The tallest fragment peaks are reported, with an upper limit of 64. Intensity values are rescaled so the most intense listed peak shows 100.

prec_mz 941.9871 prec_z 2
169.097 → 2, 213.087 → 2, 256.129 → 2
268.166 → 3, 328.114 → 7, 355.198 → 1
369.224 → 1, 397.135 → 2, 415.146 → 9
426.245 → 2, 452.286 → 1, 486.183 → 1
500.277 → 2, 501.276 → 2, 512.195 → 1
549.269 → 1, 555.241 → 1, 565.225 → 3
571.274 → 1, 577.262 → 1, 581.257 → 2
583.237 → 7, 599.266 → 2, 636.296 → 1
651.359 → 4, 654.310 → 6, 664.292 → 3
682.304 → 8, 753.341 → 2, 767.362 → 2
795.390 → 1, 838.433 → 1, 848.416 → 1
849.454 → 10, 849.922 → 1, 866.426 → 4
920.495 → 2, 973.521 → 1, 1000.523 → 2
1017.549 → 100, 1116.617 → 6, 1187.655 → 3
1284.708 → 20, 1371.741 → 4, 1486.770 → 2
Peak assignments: 169.097 -> AP internal; 213.087 -> PD internal; 256.129 -> SPA internal; 268.166 -> PAV internal; 328.114 -> PDD internal; 355.198 -> SPAV internal; 369.224 -> y3; 415.146 -> PDDS internal; 426.245 -> y4; 500.277 -> y10-H2O 2+; 571.274 -> a6; 581.257 -> b6-H2O; 583.237 -> PDDSPA internal; 599.266 -> b6; 651.359 -> y6; 767.362 -> b8; 838.433 -> a9; 848.416 -> b9-H2O; 849.454 -> y8; 849.922 -> y17 2+; 866.426 -> b9; 920.495 -> y9; 1000.523 -> y10-NH3; 1017.549 -> y10; 1116.617 -> y11; 1187.655 -> y12; 1284.708 -> y13; 1371.741 -> y14; 1486.770 -> y15
Peptide call: LAPDDSPAVPAPTPQGPPR (0.99)
PTMs: none | Monoisotopic mass: 1881.9585 Da | Error: +0.6 ppm | From protein: Uncharacterized protein (SRIMR7_36810, A0ABY3ZBN4) | Residues: 123-141 | Organism: Streptomyces rimosus | Stretches of unproven order: L1-A2, P3-D4, P12-T13, P14-Q15, P17-R19

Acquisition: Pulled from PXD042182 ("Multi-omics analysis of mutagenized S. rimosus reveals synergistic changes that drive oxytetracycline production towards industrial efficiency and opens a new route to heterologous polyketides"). The biological material was derived from Streptomyces rimosus subsp. rimosus. Conditions of this sample: material: cells. The peptides result from digestion with trypsin. These spectra were measured on Q Exactive HF. These are deconvoluted peaks, so an ion of higher charge, the precursor included, can appear at its 1+ m/z.